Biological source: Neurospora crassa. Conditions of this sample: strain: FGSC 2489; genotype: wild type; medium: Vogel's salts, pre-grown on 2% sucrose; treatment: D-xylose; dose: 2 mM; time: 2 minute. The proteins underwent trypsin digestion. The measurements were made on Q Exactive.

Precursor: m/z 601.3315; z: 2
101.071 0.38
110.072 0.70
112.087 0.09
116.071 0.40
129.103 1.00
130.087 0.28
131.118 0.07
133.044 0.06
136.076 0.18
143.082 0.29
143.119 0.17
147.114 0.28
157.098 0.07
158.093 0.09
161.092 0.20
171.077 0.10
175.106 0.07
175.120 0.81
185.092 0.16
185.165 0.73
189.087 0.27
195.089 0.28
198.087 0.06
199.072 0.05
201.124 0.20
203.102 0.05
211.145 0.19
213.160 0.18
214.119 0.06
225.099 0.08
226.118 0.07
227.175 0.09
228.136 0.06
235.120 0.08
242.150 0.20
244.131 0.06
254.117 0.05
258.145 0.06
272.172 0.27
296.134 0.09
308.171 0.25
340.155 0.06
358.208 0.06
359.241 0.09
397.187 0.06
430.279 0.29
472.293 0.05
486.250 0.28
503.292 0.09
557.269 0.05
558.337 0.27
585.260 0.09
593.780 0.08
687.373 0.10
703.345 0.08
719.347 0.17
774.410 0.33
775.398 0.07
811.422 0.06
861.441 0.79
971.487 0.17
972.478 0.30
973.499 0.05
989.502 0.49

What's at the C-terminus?
Arginine (R).

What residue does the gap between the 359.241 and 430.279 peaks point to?
The separation is 71.038, consistent with alanine (A) at residue mass 71.037.

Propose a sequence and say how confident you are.
VLQSSEQAAIR
Estimated confidence: 99%
Also possible: nothing close

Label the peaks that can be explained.
101.071 (immonium Q), 112.087 (immonium R-NH3), 158.093 (y1-NH3), 175.120 (y1), 185.165 (a2), 213.160 (b2), 359.241 (y3), 430.279 (y4), 486.250 (y9-H2O 2+), 558.337 (y5), 687.373 (y6), 774.410 (y7), 861.441 (y8), 971.487 (y9-H2O), 972.478 (y9-NH3), 989.502 (y9)

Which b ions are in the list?
b2.

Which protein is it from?
Pre-mRNA-splicing factor cef-1 (cef-1, Q7SAF6), residues 724 to 734.

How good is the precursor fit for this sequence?
Using the theoretical m/z of 601.3304, one obtains an error of +1.8 ppm.